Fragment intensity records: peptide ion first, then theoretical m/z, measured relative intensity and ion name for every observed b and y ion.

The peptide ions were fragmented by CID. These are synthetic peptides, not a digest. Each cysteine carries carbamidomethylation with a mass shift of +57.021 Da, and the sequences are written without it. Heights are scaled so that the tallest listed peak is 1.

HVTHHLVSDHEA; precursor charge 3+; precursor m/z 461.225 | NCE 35
1026.512 | 0.070 "b9"
907.427 | 0.023 "y8"
770.368 | 0.279 "y7"
657.284 | 0.628 "y6"
622.805 | 0.419 "y11^2"
612.300 | 0.163 "b5"
582.289 | 0.675 "b10^2"
573.270 | 0.581 "y10^2"
558.215 | 0.186 "y5"
513.759 | 0.163 "b9^2"
475.241 | 0.349 "b4"
456.246 | 0.047 "b8^2"
454.217 | 0.396 "y8^2"
412.730 | 0.209 "b7^2"
385.688 | 0.023 "y7^2"
363.196 | 1.000 "b6^2"
356.156 | 0.070 "y3"
338.182 | 0.023 "b3"
306.654 | 0.953 "b5^2"
237.135 | 0.209 "b2"
219.098 | 0.023 "y2"

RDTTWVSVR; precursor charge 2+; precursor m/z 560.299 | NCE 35
963.489 | 0.625 "y8"
945.479 | 0.977 "b8"
848.462 | 1.000 "y7"
846.410 | 0.511 "b7"
759.378 | 0.750 "b6"
747.415 | 0.295 "y6"
660.310 | 0.455 "b5"
646.367 | 0.261 "y5"
482.248 | 0.193 "y8^2"
474.231 | 0.489 "b4"
473.243 | 0.125 "b8^2"
460.288 | 0.273 "y4"
424.735 | 0.057 "y7^2"
423.709 | 0.114 "b7^2"
380.193 | 0.034 "b6^2"
374.211 | 0.045 "y6^2"
373.183 | 0.102 "b3"
361.219 | 0.239 "y3"
330.659 | 0.068 "b5^2"
274.187 | 0.182 "y2"
272.135 | 0.386 "b2"
237.619 | 0.023 "b4^2"
230.648 | 0.034 "y4^2"
175.119 | 0.580 "y1"

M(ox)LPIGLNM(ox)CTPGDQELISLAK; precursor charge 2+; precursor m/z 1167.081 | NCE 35
1915.896 | 0.040 "b17"
1862.899 | 0.070 "y17"
1805.877 | 0.020 "y16"
1802.812 | 0.010 "b16"
1692.793 | 0.060 "y15"
1689.728 | 0.010 "b15"
1578.750 | 0.030 "y14"
1432.627 | 0.060 "b13"
1431.715 | 0.040 "y13"
1271.684 | 0.060 "y12"
1170.636 | 0.030 "y11"
1093.563 | 0.030 "y20^2"
1073.584 | 0.040 "y10"
1062.478 | 0.030 "b9"
1037.021 | 1.000 "y19^2"
1016.562 | 0.030 "y9"
988.495 | 0.020 "y18^2"
931.953 | 0.030 "y17^2"
903.442 | 0.040 "y16^2"
902.447 | 0.070 "b8"
901.535 | 0.050 "y8"
846.900 | 0.020 "y15^2"
773.477 | 0.010 "y7"
755.412 | 0.010 "b7"
644.434 | 0.020 "y6"
641.369 | 0.040 "b6"
531.350 | 0.020 "y5"
471.264 | 0.020 "b4"
418.266 | 0.060 "y4"